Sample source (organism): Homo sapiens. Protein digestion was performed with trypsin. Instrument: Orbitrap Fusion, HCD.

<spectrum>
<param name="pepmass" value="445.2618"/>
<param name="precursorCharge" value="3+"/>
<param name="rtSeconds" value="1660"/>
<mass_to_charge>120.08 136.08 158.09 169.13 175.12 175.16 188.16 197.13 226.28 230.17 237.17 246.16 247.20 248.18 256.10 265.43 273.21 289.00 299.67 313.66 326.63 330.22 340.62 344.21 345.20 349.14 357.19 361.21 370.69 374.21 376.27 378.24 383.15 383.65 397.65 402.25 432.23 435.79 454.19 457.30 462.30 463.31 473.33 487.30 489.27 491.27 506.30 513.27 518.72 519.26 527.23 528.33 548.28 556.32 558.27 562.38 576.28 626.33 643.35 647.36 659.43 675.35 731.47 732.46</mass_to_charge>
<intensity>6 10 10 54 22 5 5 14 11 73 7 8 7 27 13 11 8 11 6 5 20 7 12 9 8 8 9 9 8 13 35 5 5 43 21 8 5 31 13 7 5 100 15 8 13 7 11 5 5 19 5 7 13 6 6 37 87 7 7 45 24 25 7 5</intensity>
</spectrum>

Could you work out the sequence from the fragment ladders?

The precursor at m/z 445.2618, charge 3+, has a neutral mass of 1332.764 Da.

Stepping through the y ions from the C-terminus, beginning from water plus a proton (19.018):
y1 376.27: +357.25 = K(+229.16)
y2 463.31: +87.04 = S
y3 562.38: +99.07 = V
y4 659.43: +97.05 = P
What is left from the last y ion to MH+: 674.34 = an unresolved gap

Here is the b series, read from the N-terminus and starting from a proton (1.007):
b1 345.20: +344.19 = D with the terminal +229.16
b2 432.23: +87.03 = S
b3 519.26: +87.03 = S
b4 576.28: +57.02 = G
b5 675.35: +99.07 = V

So the match is [TMT6plex]-DSSGVPVSK[TMT6plex], and its mass works out to 1332.765 Da.

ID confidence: 0.99
Peak annotations: 230.17 (cleaved tag), 330.22 (y4 2+), 345.20 (b1), 376.27 (y1), 432.23 (b2), 463.31 (y2), 491.27 (a3), 519.26 (b3), 548.28 (a4), 558.27 (b4-H2O), 562.38 (y3), 576.28 (b4), 647.36 (a5), 659.43 (y4), 675.35 (b5)